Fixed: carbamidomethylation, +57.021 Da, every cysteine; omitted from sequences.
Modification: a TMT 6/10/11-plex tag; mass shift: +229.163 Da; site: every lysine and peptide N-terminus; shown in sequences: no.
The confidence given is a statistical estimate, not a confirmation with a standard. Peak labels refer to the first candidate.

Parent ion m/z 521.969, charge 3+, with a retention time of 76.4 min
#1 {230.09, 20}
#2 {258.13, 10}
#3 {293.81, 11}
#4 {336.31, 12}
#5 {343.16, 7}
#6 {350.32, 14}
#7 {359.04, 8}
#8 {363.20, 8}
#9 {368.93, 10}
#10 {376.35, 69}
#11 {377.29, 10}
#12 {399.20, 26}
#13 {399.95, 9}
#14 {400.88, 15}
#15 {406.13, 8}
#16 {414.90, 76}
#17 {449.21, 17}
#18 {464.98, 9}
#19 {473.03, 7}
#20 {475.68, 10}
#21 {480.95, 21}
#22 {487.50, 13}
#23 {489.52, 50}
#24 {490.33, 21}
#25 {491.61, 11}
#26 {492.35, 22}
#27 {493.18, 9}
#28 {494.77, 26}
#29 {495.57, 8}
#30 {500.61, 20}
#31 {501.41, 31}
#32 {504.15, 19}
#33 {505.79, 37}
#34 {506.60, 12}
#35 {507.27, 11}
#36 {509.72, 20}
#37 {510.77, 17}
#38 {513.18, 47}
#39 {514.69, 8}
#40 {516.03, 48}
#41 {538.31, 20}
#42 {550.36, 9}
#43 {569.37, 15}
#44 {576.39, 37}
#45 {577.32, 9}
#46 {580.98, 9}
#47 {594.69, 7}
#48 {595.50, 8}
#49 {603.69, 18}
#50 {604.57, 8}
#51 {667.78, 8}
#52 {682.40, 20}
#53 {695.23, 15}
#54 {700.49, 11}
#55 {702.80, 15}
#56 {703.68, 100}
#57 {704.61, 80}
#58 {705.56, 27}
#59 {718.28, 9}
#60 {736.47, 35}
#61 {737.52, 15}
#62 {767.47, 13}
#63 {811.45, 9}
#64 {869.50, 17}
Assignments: 376.35 (y1 +K) | 489.52 (y2 +L) | 576.39 (y3 +S) | 736.47 (y4 +C) | 368.93 (y4^2) | 293.81 (b3^2 +REA) | 350.32 (b4^2 +L) | 414.90 (b5^2 +E) | 494.77 (b6^2 +C) | 538.31 (b7^2 +S) | 594.69 (b8^2 +L) | 569.37 (b3-17) | 516.03 (parent-18^3) | 377.29 (y1 iso1) | 490.33 (y2 iso1) | 577.32 (y3 iso1) | 737.52 (y4 iso1)
Peptide call: REALECSLK
Conf.: confident
Modified residues: only the fixed ones
Molecular formula: C61[13C]8H120N16[15N]2O20S
Theoretical neutral mass: 1562.8856 Da
Explained intensity: 36%
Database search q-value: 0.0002
Protein match: Endoplasmic reticulum transmembrane helix translocase (ATP13A1, Q9HD20)
Residues: 706-714
Species: Homo sapiens
Residues the ladder does not order: R1-A3

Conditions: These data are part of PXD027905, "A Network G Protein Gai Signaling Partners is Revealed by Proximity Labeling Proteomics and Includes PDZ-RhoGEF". The sample was taken from Homo sapiens. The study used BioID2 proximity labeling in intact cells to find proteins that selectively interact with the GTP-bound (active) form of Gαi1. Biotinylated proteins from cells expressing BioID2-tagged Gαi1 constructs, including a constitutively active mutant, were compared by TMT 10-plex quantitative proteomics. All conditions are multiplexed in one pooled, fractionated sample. The protease here was trypsin. MS2 spectra: CID, acquired on Orbitrap Fusion. MS2 resolution: low (0.5 m/z tolerance).